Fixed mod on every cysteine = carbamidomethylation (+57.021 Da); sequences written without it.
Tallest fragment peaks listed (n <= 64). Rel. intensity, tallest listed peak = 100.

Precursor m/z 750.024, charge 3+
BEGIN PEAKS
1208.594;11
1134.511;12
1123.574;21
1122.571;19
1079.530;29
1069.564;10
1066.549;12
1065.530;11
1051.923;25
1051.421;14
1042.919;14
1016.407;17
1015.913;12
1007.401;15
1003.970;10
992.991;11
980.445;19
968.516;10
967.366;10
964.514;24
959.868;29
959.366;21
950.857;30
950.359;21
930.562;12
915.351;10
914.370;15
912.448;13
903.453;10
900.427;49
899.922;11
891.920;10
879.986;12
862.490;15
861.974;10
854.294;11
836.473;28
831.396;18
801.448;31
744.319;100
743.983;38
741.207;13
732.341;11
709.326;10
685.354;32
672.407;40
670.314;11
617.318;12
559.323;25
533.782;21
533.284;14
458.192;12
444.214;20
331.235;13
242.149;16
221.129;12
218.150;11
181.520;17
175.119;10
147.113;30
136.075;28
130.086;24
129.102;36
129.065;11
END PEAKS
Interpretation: IQKEADPEEEDYELNQAVK, probability 0.99
Elemental formula: C96H150N24O38
Calculated mass: 2247.0543 Da
Matched intensity: 29%
Cleavages seen: 9 of 18
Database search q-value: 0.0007
From protein: K(+) efflux antiporter 3 (KIW84_072687, A0A9D4VLY1)
Measured neutral mass: 2247.050 Da
Peak identities: 129.10 y1-H2O; 130.09 y1-NH3; 136.08 Imm-Y; 147.11 y1; 242.15 b2; 444.21 internal KEAD; 559.32 y5; 672.41 y6; 685.35 b6; 801.45 y7; 964.51 y8; 1003.97 y17²⁺; 1079.53 y9; 1208.59 y10

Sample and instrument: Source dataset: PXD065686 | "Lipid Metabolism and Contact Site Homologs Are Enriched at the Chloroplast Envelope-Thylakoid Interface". Biological source: Lathyrus oleraceus. Digestion protease: trypsin. Note that the instrument was Orbitrap Eclipse.